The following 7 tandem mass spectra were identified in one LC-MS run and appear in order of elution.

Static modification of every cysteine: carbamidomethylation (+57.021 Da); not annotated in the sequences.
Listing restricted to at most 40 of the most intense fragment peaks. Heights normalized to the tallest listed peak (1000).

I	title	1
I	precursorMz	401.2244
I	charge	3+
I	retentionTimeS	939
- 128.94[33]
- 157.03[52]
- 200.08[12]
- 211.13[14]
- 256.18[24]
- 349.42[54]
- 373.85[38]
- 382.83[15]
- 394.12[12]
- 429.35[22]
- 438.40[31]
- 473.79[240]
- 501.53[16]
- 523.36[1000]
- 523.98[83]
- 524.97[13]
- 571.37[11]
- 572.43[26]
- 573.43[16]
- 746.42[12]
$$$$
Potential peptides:
1. GVVAEPNPYKK [confident, 99%]
Ion assignments: 157.03: b2+, 256.18: b3+, 349.42: y9+++, 429.35: y7-H2O++, 473.79: y8++, 523.36: y9++

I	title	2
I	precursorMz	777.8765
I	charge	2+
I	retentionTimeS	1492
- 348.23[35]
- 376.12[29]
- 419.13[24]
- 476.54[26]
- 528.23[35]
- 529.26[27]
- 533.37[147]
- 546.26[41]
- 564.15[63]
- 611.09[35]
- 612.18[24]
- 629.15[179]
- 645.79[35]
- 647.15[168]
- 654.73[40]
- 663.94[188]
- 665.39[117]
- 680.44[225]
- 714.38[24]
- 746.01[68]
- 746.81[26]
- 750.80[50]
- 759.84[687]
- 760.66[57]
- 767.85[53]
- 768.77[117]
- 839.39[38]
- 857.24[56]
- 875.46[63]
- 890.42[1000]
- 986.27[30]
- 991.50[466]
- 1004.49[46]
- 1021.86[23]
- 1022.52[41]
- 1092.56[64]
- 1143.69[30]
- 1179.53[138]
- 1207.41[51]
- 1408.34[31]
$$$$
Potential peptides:
1. VEM(ox)STTPIFGGASNK [confident, 99%]
Ion assignments: 376.12: b3+, 419.13: y4+, 533.37: y6+, 546.26: b5-H2O+, 564.15: b5+, 647.15: b6-H2O+, 663.94: y13++, 665.39: b6+, 680.44: y7+, 768.77: prec-H2O++, 875.46: b8+, 890.42: y9+, 991.50: y10+, 1004.49: b9-H2O+, 1022.52: b9+, 1092.56: y11+, 1179.53: y12+, 1207.41: b12+

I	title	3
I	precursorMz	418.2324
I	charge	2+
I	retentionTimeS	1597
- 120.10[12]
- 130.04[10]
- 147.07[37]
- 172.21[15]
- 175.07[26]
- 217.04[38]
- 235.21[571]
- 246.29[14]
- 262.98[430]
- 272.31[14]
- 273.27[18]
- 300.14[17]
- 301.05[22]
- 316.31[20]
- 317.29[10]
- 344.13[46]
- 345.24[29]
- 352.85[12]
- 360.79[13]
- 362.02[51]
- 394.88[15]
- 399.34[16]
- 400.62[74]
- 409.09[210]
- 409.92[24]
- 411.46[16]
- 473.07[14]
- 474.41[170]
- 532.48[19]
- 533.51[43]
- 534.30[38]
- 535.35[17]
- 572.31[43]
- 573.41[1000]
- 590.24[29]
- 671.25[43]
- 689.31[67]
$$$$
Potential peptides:
1. DFVEVVK [confident, 99%]
Ion assignments: 147.07: y1+, 235.21: a2+, 262.98: b2+, 344.13: b3-H2O+, 362.02: b3+, 409.09: prec-H2O++, 474.41: y4+, 572.31: b5-H2O+, 573.41: y5+, 590.24: b5+, 671.25: b6-H2O+, 689.31: b6+

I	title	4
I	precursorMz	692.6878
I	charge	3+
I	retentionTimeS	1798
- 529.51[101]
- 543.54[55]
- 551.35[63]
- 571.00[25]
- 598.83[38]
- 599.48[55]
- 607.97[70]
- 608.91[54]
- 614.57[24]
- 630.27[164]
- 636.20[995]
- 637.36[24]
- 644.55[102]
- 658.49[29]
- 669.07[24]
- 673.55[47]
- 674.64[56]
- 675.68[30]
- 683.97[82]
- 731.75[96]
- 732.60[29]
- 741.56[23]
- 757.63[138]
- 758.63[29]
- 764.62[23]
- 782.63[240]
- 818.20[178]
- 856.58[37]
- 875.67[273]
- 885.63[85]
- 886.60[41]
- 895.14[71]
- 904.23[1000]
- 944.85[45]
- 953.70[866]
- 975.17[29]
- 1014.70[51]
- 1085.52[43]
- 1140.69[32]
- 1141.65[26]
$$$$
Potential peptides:
1. AVVGDATM(ox)VDTLRPAVDAMK [confident, 99%]
Ion assignments: 551.35: y10++, 636.20: y18+++, 658.49: y12++, 673.55: b13++, 731.75: y13++, 757.63: b15++, 782.63: y14++, 818.20: y15++, 875.67: y16++, 904.23: y17++, 953.70: y18++

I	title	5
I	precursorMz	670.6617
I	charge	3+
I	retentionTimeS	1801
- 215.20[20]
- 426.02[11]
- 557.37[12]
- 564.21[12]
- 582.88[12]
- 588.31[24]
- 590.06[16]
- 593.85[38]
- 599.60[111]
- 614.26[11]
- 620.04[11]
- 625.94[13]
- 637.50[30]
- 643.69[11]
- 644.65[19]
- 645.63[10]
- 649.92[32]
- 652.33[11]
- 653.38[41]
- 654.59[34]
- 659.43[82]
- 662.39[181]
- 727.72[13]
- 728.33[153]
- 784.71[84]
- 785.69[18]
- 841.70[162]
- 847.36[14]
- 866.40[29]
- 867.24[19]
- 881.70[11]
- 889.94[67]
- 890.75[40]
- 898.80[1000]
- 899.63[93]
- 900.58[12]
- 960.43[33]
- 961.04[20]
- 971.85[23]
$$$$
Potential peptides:
1. TLNNLM(ox)EAFAGESQANRK [probable, 90%]
Ion assignments: 599.60: y16+++, 728.33: y13++, 784.71: y14++, 841.70: y15++, 898.80: y16++, 960.43: y9+

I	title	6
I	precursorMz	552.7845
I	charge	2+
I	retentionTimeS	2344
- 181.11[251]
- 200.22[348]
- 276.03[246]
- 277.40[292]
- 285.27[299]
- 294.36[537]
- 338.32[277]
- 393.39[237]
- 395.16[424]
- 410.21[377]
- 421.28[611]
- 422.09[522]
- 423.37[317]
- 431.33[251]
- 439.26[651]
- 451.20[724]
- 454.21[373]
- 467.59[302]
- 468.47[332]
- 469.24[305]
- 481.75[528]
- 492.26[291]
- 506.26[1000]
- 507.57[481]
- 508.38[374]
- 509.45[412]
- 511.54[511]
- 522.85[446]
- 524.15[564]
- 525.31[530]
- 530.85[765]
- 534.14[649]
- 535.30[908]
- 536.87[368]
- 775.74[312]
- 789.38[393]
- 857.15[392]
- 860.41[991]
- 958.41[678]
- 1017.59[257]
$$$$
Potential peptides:
1. DEAWELLTK [probable, 90%]
Ion assignments: 395.16: y6++, 789.38: y6+, 857.15: b7+, 860.41: y7+, 958.41: b8+

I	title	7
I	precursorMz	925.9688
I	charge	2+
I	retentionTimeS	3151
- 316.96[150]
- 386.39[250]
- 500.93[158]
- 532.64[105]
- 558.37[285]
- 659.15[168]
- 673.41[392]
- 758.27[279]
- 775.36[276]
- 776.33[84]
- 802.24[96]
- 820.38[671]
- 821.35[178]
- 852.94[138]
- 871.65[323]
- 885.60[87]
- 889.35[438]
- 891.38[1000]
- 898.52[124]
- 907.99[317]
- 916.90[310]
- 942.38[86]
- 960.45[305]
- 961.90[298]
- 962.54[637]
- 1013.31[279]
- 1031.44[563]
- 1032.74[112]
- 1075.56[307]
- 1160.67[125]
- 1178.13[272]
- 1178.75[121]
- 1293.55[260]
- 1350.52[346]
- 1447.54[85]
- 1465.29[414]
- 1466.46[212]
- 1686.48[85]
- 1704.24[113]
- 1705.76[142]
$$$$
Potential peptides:
1. EFLATDVIAAFDGDPAAK [probable, 90%]
Ion assignments: 386.39: y4+, 500.93: y5+, 558.37: y6+, 659.15: b6-H2O+, 673.41: y7+, 758.27: b7-H2O+, 802.24: y8-H2O+, 820.38: y8+, 821.35: y8+ M+1, 889.35: b8+, 891.38: y9+, 916.90: prec-H2O++, 942.38: b9-H2O+, 960.45: b9+, 962.54: y10+, 1013.31: b10-H2O+, 1031.44: b10+, 1075.56: y11+, 1160.67: b11-H2O+, 1178.75: b11+, 1293.55: b12+, 1350.52: b13+, 1447.54: b14-H2O+

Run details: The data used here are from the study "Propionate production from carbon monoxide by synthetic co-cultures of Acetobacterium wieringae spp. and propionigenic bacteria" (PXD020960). The study covers Acetobacterium wieringae and Anaerotignum neopropionicum DSM 3847. The study asks how a synthetic co-culture of the carboxydotrophic acetogen Acetobacterium wieringae strain JM and the propionigenic Anaerotignum neopropionicum converts carbon monoxide into propionate. Co-cultures grown on CO with acetate were sampled for proteomics at the acetogenic phase (day 4) and at later propionigenic phases (days 11 and 15); gel lanes were cut into slices and measured separately. Recorded for this sample: strain: Acetobacterium wieringae strain JM + Anaerotignum neopropionicum DSM 3847; material: cell pellet; treatment: carbon monoxide with 20 mM acetate; medium: basal medium with 1 mM formate, 0.1 g/L yeast extract, 20 mM acetate, CO/N2/CO2 (50:30:20) headspace; time: day 15; extract: SDS lysate, in-gel trypsin digest; fraction: gel slice 3. Proteins were subjected to digestion with trypsin. Spectra were recorded on LTQ Orbitrap using CID fragmentation. Fragment m/z values are accurate only to about 0.5.